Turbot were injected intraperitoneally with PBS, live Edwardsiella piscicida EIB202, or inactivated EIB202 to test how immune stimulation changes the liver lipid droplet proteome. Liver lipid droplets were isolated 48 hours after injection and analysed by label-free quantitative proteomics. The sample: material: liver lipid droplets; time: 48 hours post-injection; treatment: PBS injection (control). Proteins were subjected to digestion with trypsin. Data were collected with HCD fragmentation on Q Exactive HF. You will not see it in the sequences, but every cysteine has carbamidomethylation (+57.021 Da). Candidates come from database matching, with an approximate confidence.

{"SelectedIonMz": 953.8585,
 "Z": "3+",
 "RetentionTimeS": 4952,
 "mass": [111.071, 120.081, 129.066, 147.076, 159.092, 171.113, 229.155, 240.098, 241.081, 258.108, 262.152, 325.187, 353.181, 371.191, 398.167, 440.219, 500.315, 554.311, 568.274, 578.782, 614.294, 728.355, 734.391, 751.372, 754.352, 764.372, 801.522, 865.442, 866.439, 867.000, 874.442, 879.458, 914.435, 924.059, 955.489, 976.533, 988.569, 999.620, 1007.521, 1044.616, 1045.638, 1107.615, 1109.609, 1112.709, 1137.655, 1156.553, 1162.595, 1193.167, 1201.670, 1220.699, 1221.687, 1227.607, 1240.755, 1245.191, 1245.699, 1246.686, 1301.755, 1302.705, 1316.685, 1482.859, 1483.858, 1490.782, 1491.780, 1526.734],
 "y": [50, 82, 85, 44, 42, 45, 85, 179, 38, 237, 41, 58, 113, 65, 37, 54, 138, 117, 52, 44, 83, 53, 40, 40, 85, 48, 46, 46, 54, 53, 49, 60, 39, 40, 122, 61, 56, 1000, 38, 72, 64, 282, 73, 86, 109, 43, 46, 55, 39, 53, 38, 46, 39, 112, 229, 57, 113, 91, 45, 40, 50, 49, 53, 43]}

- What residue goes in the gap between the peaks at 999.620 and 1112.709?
  A gap of 113.089 fits leucine or isoleucine (L/I), residue mass 113.084.

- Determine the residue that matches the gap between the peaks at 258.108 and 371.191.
  The residue matching the gap of 113.083 is leucine or isoleucine (L/I), residue mass 113.084.

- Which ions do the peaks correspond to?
  262.152 y2 +SR, 801.522 y7, 999.620 y9 +PT, 500.315 y9^2+, 1112.709 y10 +I, 1240.755 y11 +Q, 1482.859 y13 +NQ, 867.000 y15^2+ +HL, 1044.616 y18^2+ +LEL, 1137.655 y19^2+ +W, 1201.670 y20^2+ +Q, 1245.191 y21^2+ +S, 1301.755 y22^2+ +L, 258.108 b2 +EQ, 371.191 b3 +L, 1491.780 b12, 874.442 b14^2+ +QQ, 1193.167 y20-17^2+, 240.098 b2-18, 241.081 b2-17, 353.181 b3-18, 440.219 b4-18, 568.274 b5-18, 754.352 b6-18, 865.442 b14-18^2+, 159.092 imm W, 1245.699 y21^2+ 13C, 1483.858 y13 13C

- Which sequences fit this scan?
  EQLSQWLELHLNQQIPTSLLLLSR 99%

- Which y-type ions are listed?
  y2, y7, y9, y10, y11, y13, y15, y18, y19, y20, y21 and y22.

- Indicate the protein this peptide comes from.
  Mitochondrial proton/calcium exchanger protein (letm1, A0A8D3A1B5), residues 391 to 414; number of other genes with the same peptide: 2.

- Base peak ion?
  The signal at m/z 999.620 corresponds to y9, namely the last 9 residues (PTSLLLLSR), charge 1+.